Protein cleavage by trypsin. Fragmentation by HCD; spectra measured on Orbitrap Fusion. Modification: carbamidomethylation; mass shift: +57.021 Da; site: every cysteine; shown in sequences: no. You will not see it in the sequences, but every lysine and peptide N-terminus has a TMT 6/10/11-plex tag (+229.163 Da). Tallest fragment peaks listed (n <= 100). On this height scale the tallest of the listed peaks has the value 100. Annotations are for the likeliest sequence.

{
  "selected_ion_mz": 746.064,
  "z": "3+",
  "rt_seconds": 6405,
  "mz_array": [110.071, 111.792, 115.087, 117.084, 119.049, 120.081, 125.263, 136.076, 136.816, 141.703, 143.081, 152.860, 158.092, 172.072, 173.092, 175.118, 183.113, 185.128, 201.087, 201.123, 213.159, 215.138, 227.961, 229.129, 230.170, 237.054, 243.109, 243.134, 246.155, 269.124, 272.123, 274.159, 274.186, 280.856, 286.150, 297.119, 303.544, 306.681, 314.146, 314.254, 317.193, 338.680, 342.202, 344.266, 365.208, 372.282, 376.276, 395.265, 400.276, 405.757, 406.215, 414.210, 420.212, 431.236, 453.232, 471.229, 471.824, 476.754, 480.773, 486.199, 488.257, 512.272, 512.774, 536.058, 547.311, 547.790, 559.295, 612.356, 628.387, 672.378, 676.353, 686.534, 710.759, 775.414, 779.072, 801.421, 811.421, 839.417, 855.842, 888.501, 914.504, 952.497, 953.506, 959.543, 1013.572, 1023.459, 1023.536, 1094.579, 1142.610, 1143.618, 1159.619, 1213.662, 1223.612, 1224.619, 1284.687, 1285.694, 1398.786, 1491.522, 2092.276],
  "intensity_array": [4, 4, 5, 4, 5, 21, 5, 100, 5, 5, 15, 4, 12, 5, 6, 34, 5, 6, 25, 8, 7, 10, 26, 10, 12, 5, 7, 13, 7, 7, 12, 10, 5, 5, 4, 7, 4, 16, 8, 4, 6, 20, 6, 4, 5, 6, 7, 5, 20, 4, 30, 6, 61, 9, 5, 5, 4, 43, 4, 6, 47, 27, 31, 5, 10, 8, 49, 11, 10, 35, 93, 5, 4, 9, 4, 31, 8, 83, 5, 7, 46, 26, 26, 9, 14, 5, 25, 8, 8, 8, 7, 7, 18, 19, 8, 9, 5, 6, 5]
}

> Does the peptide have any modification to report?
Yes. Mods: oxidation on M3.

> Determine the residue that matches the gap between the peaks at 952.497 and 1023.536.
Gap 71.039: alanine (A), residue mass 71.037.

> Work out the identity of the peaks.
175.118 y1 +R; 246.155 y2 +A; 317.193 y3 +A; 431.236 y4 +N; 488.257 y5 +G; 559.295 y6 +A; 672.378 y7 +L; 801.421 y8 +E; 914.504 y9 +L; 1013.572 y10 +V; 1142.610 y11 +E; 1213.662 y12 +A; 1284.687 y13 +A; 400.276 b2 +AV; 547.311 b3 +M[Oxidation]; 676.353 b4 +E; 839.417 b5 +Y; 952.497 b6 +L; 1023.536 b7 +A; 1094.579 b8 +A; 1223.612 b9 +E; 158.092 y1-NH3; 229.129 y2-NH3; 414.210 y4-NH3; 471.229 y5-NH3; 612.356 b4-CH4SO; 775.414 b5-CH4SO; 888.501 b6-CH4SO; 959.543 b7-CH4SO; 1159.619 b9-CH4SO; 372.282 a2; 811.421 a5; 115.087 int. AA-CO; 143.081 int. AA; 172.072 int. GN; 173.092 int. AE-CO; 185.128 int. LA; 201.087 int. AE; 213.159 int. VL; 215.138 int. LE-CO; 243.109 int. AGN; 243.134 int. LE; 272.123 int. AAE; 314.146 int. AGNA; 342.202 int. EVL; 136.076 immonium Y; 230.170 intact tag; 953.506 b6 isotope; 1143.618 y11 isotope; 1224.619 b9 isotope; 1285.694 y13 isotope

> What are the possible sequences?
AVM[Oxidation]EYLAAEVLELAGNAAR, 0.99

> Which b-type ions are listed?
b2, b3, b4, b5, b6, b7, b8 and b9.

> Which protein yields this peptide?
Histone H2A (His2A, P84051), residues 53 to 71 (other genes whose proteins hold it: 1).

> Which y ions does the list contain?
y1, y2, y3, y4, y5, y6, y7, y8, y9, y10, y11, y12 and y13.